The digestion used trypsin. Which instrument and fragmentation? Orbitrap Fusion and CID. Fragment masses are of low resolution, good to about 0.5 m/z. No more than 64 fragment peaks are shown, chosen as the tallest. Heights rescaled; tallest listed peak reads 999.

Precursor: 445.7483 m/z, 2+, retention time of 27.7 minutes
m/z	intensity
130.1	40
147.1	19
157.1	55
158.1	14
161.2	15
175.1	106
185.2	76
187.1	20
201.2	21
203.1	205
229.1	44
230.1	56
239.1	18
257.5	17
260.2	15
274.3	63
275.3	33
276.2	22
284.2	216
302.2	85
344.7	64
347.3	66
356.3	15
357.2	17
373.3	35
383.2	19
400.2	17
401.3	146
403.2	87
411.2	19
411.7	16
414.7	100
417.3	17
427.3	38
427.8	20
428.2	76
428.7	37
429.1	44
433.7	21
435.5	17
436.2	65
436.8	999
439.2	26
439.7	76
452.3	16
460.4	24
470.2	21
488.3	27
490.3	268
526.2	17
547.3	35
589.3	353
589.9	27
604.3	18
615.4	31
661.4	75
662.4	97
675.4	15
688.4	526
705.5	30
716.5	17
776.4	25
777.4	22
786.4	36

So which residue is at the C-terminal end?
Arginine (R).

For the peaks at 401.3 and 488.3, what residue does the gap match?
The gap comes to 87.0. The residue that fits is serine (S), residue mass 87.0.

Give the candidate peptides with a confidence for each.
#1 TTVVSEVR: near certain

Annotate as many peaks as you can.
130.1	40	none
147.1	19	none
157.1	55	y1-H2O
158.1	14	none
161.2	15	none
175.1	106	a2 or y1
185.2	76	b2-H2O
187.1	20	none
201.2	21	none
203.1	205	b2
229.1	44	none
230.1	56	none
239.1	18	none
257.5	17	none
260.2	15	none
274.3	63	none
275.3	33	none
276.2	22	none
284.2	216	b3-H2O
302.2	85	b3
344.7	64	y6^2
347.3	66	none
356.3	15	none
357.2	17	none
373.3	35	a4
383.2	19	none
400.2	17	none
401.3	146	b4
403.2	87	y3
411.2	19	none
411.7	16	none
414.7	100	none
417.3	17	none
427.3	38	none
427.8	20	none
428.2	76	none
428.7	37	none
429.1	44	none
433.7	21	none
435.5	17	none
436.2	65	none
436.8	999	p-H2O^2
439.2	26	none
439.7	76	none
452.3	16	none
460.4	24	none
470.2	21	b5-H2O
488.3	27	b5
490.3	268	y4
526.2	17	none
547.3	35	none
589.3	353	y5
589.9	27	none
604.3	18	none
615.4	31	none
661.4	75	none
662.4	97	none
675.4	15	none
688.4	526	y6
705.5	30	none
716.5	17	none
776.4	25	none
777.4	22	none
786.4	36	none